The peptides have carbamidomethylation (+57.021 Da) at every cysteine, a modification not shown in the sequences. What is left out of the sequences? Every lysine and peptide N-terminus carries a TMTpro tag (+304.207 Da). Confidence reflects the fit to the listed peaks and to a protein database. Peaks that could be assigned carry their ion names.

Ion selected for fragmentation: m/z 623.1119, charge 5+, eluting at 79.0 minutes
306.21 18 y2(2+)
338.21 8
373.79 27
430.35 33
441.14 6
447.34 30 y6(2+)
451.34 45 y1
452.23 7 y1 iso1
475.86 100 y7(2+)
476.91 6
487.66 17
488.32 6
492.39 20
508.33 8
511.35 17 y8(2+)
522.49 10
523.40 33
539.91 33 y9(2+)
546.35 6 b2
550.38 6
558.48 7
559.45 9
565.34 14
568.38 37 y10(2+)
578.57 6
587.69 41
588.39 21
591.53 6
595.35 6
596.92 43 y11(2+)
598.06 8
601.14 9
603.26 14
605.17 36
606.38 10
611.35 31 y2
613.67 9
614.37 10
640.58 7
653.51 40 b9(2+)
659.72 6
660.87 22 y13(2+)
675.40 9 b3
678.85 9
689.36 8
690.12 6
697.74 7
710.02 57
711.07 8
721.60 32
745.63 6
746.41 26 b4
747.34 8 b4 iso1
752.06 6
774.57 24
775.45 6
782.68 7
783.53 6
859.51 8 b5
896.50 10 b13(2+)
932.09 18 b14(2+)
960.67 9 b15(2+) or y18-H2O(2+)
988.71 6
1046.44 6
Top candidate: LQEALDAEMLEDEAGGGGAGPGGACK
Estimated probability: 0.99
PTMs: only the fixed ones
Molecular formula: C117[13C]14H213N31[15N]4O47S2
Monoisotopic mass: 3110.5146 Da
Explained intensity: 47%
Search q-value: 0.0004
Protein: Heterogeneous nuclear ribonucleoprotein U-like protein 2 (HNRNPUL2, Q1KMD3)
Organism: Homo sapiens
Neutral mass: 3110.523 Da

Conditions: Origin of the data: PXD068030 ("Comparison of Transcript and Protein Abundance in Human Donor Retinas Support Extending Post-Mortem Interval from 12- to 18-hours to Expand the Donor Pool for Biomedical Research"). The biological source of the sample is Homo sapiens. Sample conditions: material: retina (macular punch inferior to fovea); mixed in multiplex: post-mortem interval 12 h and 18 h, 7 donors; fraction: high pH fraction 20% acetonitrile. The peptides come from proteins digested with trypsin. Mass spectrometer: Orbitrap Eclipse. Fragmentation method: CID. Fragment m/z values are accurate only to about 0.5.